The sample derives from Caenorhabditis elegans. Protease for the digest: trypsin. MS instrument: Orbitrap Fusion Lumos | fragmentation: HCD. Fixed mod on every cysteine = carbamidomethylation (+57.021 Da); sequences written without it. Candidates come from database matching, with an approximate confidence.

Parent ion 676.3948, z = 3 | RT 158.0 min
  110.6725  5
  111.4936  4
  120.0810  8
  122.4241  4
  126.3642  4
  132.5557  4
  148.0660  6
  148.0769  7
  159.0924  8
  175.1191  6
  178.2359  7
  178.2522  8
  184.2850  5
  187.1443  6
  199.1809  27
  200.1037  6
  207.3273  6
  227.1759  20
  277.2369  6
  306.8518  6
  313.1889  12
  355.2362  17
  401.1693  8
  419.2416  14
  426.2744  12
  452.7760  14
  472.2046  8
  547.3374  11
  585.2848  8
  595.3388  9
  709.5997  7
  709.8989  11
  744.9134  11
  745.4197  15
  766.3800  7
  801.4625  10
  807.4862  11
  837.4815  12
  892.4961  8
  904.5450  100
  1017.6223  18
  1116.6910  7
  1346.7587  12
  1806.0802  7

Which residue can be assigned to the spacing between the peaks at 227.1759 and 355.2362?
The gap amounts to 128.0603; the matching residue is glutamine (Q) at residue mass 128.0586.

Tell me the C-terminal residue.
Arginine, R.

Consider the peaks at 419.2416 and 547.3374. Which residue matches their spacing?
They sit 128.0958 apart, and that matches lysine (K) (residue mass 128.0950).

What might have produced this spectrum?
LLQAIAADDVLPFLKPFR 0.99

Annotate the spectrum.
120.0810 -> immonium F | 175.1191 -> y1 | 199.1809 -> a2 | 200.1037 -> internal QA | 227.1759 -> b2 | 313.1889 -> internal LQA | 355.2362 -> b3 | 401.1693 -> internal ADDV | 419.2416 -> y3 | 426.2744 -> b4 | 452.7760 -> y7²⁺ | 547.3374 -> y4 | 744.9134 -> y13²⁺ | 745.4197 -> y13²⁺ M+1 | 801.4625 -> y14²⁺ | 807.4862 -> y6 | 892.4961 -> y16-NH3²⁺ | 904.5450 -> y7 | 1017.6223 -> y8 | 1116.6910 -> y9 | 1346.7587 -> y11

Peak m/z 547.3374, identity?
m/z 547.3374 is identified as y4, representing the last 4 residues (KPFR), charge 1+.

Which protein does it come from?
K+/Cl-Cotransporter (kcc-2, H2KZC3), residues 558 to 575.

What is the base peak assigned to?
The ion at m/z 904.5450 is y7, corresponding to the last 7 residues (PFLKPFR), charge 1+.

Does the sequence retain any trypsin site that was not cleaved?
Zero.